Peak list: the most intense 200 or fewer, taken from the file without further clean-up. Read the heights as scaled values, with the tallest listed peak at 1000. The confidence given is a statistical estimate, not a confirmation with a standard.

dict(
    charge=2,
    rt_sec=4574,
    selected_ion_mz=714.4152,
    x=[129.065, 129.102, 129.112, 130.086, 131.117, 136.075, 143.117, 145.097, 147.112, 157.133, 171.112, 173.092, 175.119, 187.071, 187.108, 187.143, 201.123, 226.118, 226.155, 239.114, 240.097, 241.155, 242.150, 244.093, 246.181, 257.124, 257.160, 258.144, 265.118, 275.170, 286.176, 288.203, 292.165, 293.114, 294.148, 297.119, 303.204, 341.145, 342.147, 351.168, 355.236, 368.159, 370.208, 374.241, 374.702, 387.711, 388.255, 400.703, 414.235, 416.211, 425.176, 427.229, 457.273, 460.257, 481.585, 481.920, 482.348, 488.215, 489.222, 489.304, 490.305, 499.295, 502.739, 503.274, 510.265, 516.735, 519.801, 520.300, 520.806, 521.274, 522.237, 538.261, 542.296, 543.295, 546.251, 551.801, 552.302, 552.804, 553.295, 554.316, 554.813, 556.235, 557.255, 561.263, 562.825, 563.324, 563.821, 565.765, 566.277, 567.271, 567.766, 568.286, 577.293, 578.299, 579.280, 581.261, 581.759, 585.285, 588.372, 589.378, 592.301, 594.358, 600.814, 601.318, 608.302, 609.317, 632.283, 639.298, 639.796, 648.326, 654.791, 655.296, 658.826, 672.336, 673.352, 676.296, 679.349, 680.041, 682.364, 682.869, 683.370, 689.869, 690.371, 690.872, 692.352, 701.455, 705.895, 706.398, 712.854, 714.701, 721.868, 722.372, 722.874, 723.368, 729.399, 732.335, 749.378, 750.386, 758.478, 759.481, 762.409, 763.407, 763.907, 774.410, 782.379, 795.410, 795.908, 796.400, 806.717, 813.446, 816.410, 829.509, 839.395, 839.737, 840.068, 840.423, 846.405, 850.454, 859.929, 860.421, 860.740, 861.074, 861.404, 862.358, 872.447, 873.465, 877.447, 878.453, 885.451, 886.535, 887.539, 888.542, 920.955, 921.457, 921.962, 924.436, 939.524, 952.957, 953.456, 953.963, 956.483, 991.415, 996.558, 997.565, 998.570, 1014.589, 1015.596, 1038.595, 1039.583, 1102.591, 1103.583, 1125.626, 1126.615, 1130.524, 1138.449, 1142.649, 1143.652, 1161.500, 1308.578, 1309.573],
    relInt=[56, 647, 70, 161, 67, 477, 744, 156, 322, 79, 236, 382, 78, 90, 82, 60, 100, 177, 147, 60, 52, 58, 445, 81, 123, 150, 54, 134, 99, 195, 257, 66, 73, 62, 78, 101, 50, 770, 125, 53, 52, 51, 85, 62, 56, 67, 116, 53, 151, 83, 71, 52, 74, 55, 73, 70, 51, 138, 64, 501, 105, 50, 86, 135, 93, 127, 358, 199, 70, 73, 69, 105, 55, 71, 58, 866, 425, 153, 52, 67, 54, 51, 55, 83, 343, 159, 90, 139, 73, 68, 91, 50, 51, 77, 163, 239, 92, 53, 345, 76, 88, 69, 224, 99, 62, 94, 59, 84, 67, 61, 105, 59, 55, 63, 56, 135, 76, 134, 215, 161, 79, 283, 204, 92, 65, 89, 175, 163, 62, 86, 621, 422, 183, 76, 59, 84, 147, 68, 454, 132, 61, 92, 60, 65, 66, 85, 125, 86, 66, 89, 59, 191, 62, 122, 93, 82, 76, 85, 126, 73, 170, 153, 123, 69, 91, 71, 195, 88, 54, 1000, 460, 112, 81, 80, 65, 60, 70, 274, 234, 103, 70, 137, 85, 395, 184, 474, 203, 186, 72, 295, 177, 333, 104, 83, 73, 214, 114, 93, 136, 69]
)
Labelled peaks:
147.112 → y1
275.170 → y2
388.255 → y3
489.304 → y4
588.372 → y5
701.455 → y6
758.478 → y7
829.509 → y8
886.535 → y9
1014.589 → y10
1142.649 → y11
173.092 → b2
286.176 → b3
414.235 → b4
542.296 → b5
939.524 → b10
129.102 → y1-H2O
130.086 → y1-NH3
257.160 → y2-H2O
258.144 → y2-NH3
997.565 → y10-NH3
1125.626 → y11-NH3
562.825 → y11-H2O++
145.097 → a2
705.895 → p-NH3++
242.150 → int. AGI
257.124 → int. QGA
370.208 → int. IQQ
427.229 → int. IQQG
490.305 → y4 13C
563.324 → y11-H2O++ 13C
563.821 → y11-H2O++ 13C2
589.378 → y5 13C
706.398 → p-NH3++ 13C
759.481 → y7 13C
887.539 → y9 13C
888.542 → y9 13C2
998.570 → y10-NH3 13C
1015.596 → y10 13C
1143.652 → y11 13C
Peptide call: TAIQQGAGIVTIQK
Probability: 99%
Modified residues: none
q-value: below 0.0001
Protein: ABC transporter, solute-binding protein (CLOSTASPAR_00652, C0CUW3)
Position in protein: 339-352
Protein's organism: [Clostridium] asparagiforme
Neutral mass: 1426.816 Da
Stretches of unproven order: T1-A2

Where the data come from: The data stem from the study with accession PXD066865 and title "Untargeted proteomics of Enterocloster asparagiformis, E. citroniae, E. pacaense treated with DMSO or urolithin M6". Sample details: material: cell lysate; treatment: vehicle (DMSO); time: 4 h. Protein digestion was performed with trypsin. The instrument was Orbitrap Fusion.